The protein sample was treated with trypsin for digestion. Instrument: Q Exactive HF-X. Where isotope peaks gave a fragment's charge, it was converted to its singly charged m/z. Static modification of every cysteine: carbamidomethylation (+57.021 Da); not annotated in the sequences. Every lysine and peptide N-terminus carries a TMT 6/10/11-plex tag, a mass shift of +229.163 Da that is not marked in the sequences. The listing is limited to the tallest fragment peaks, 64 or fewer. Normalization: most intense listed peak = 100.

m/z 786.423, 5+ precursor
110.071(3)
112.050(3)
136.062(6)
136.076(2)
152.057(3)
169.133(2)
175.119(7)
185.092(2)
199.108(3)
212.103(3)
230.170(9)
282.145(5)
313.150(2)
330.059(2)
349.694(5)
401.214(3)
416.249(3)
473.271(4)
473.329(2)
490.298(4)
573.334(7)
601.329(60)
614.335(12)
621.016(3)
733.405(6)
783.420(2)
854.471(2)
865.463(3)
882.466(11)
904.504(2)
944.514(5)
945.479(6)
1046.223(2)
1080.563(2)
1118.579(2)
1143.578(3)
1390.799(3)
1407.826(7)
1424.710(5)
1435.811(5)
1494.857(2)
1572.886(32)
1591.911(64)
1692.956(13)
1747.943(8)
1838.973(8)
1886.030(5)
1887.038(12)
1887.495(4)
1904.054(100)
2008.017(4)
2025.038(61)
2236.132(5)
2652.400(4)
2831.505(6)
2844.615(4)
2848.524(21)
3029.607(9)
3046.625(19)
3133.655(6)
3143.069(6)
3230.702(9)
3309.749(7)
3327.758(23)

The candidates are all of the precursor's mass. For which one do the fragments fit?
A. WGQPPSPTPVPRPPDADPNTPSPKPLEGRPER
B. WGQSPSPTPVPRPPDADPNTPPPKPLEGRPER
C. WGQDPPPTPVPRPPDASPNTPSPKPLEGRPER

Candidate A. b and y ion matches: 23 for A, 8 for B and 15 for C.

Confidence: near certain, 99%
Ions assigned: 1904.054 -> y15 | 1591.911 -> y12 | 2025.038 -> b17 | 601.329 -> b3 | 3327.758 -> y29 | 2848.524 -> y24 | 3046.625 -> y26 | 1692.956 -> y13 | 614.335 -> y5 | 1887.038 -> y15-NH3 | 882.466 -> b6 | 3029.607 -> y26-NH3 | 230.170 -> tag ion | 3230.702 -> y28 | 1838.973 -> b15 | 175.119 -> y1 | 573.334 -> a3 | 3309.749 -> y29-H2O | 1407.826 -> y10 | 2831.505 -> y24-NH3 | 3133.655 -> y27 | 282.145 -> int(PPS) | 1886.030 -> y15-H2O | 2236.132 -> b19 | 473.271 -> b2 | 2008.017 -> b17-NH3 | 2652.400 -> y22 | 212.103 -> int(PN) | 199.108 -> int(PT) | 1390.799 -> y10-NH3 | 416.249 -> b1 | 401.214 -> y3 | 313.150 -> int(PNT) | 1118.579 -> b19++ | 854.471 -> a6 | 1080.563 -> b8 | 185.092 -> int(PS) | 1494.857 -> y11